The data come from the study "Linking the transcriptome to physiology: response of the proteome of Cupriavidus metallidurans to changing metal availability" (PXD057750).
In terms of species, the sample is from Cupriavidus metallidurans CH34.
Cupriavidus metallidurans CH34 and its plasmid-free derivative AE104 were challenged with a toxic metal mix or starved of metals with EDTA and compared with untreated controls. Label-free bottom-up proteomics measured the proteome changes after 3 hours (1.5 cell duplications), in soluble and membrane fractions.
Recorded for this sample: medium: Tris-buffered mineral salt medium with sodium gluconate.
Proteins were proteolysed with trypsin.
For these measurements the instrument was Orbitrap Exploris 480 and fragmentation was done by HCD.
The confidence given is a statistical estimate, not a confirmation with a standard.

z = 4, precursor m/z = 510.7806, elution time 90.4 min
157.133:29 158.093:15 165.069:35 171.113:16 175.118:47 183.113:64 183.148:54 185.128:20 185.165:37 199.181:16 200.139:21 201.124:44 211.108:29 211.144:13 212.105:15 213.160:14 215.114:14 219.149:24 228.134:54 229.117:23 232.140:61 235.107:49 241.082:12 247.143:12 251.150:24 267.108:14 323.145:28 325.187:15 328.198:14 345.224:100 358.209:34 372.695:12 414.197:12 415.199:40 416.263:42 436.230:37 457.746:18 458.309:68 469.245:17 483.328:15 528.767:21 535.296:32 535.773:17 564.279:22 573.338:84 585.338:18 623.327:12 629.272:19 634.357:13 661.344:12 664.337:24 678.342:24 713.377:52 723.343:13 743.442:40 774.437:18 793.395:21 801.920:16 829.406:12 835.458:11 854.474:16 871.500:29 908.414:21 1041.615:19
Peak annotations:
175.12 → y1
232.14 → y2
345.22 → y3
458.31 → y4
573.34 → y5
743.44 → y7
871.50 → y8
1041.62 → y10
801.92 → y15 2+
228.13 → b2
325.19 → b3
528.77 → b10 2+
158.09 → y1-NH3
215.11 → y2-NH3
328.20 → y3-NH3
854.47 → y8-NH3
211.11 → b2-NH3
200.14 → a2
414.20 → int(QGLD)
436.23 → int(HGIQ)
Call: LNPIHEGTHGIQGLDLLGR
Assignment confidence: 0.99
Modifications: none; Formula: C89H146N28O27; Theoretical neutral mass: 2039.0912 Da; Error: +1.0 ppm; Backbone bonds with an ion: 12 of 18; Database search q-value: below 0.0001; Protein's organism: Cupriavidus metallidurans